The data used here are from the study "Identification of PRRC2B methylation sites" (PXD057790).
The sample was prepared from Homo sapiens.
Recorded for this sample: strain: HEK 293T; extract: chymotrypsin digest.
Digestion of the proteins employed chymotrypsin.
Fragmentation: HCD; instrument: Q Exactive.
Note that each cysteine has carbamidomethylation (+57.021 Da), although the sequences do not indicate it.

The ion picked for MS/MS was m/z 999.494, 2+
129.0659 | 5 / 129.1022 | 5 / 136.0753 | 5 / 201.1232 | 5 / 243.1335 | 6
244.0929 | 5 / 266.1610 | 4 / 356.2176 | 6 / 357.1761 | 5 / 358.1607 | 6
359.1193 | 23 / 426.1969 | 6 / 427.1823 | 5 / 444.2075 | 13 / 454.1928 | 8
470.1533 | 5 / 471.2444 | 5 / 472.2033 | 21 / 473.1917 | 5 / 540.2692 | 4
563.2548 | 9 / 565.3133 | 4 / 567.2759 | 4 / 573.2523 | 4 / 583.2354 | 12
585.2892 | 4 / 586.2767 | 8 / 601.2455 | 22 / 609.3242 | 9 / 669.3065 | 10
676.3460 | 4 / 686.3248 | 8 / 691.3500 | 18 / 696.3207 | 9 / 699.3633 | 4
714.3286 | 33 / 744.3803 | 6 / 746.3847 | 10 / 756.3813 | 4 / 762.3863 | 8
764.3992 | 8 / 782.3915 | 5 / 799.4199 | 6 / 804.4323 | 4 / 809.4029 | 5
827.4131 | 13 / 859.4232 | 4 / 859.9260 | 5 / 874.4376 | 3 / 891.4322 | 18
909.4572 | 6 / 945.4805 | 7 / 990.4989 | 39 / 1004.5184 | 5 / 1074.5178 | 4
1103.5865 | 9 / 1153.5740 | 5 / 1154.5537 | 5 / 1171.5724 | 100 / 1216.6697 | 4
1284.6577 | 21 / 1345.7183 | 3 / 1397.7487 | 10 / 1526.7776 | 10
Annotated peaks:
mz,ion
609.3242,y5
746.3847,y6
874.4376,y7
945.4805,y8
1074.5178,y9
1171.5724,y10
1284.6577,y11
1397.7487,y12
1526.7776,y13
129.0659,b2
244.0929,b3
359.1193,b4
472.2033,b5
601.2455,b6
714.3286,b7
827.4131,b8
859.4232,b16++
1153.5740,y10-H2O
1154.5537,y10-NH3
454.1928,b5-H2O
583.2354,b6-H2O
696.3207,b7-H2O
809.4029,b8-H2O
686.3248,b13-H2O++
444.2075,a5
573.2523,a6
799.4199,a8
243.1335,int. IE
266.1610,int. HK
356.2176,int. IEL
358.1607,int. DIE
426.1969,int. PEAQ
471.2444,int. DIEL
563.2548,int. PEAQH
691.3500,int. PEAQHK
136.0753,imm Y
859.9260,b16++ isotope
Putative peptide: GADDIELLPEAQHKAEVY
Certainty: 99%
Other possibilities: n/a
Modifications: none
Monoisotopic mass: 1996.9742 Da
Explained intensity: 70%
Species: Homo sapiens
Neutral mass: 1996.973 Da